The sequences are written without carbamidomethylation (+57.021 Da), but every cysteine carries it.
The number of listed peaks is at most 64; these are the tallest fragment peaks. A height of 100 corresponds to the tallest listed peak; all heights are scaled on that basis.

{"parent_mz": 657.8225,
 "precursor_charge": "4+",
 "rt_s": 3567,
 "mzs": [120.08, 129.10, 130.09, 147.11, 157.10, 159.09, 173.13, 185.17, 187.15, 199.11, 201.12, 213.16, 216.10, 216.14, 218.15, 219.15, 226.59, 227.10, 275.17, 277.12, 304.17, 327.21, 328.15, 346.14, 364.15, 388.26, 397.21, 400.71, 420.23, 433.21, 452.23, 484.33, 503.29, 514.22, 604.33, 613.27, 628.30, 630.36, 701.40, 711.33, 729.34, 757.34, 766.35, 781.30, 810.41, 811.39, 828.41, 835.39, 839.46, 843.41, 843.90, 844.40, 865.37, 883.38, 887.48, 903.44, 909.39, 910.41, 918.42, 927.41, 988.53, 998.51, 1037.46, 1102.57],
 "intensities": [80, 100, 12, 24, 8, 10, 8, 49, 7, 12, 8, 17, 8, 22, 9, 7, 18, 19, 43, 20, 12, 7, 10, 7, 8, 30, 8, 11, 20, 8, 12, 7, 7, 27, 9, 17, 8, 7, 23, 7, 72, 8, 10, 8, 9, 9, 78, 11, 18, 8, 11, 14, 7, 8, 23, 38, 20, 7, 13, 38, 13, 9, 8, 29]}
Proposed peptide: SKPETGEVIGVFESLQPSDTDLGAK and an aluminium ion in place of three protons (+23.958 Da), position not fixed by the fragments
Probability: 90%
Observed mass: 2627.261 Da
Marked peaks: {"y1": 147.11, "y2": 218.15, "y3": 275.17, "y4": 388.26, "y5": 503.29, "y6": 604.33, "y9": 903.44, "y9++": 452.23, "y14++": 766.35, "y16++": 844.40, "b2": 216.14, "b3++": 157.10, "b7": 729.34, "b8": 828.41, "b10": 998.51, "y1-H2O": 129.10, "y1-NH3": 130.09, "y2-NH3": 201.12, "y14-H2O++": 757.34, "y16-H2O++": 835.39, "b2-NH3": 199.11, "b7-H2O": 711.33, "b8-H2O": 810.41, "b8-NH3": 811.39, "int(VI-CO)": 185.17, "int(VI)": 213.16, "int(PE)": 227.10, "int(GVF)": 304.17, "int(PET)": 328.15, "int(PETGE)": 514.22, "imm(F)": 120.08}

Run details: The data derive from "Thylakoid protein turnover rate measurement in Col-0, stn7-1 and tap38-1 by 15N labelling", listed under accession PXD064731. Species: Arabidopsis thaliana. The protein sample was treated with trypsin for digestion. The mass spectrometer used was Orbitrap Exploris 240, with HCD as the fragmentation method.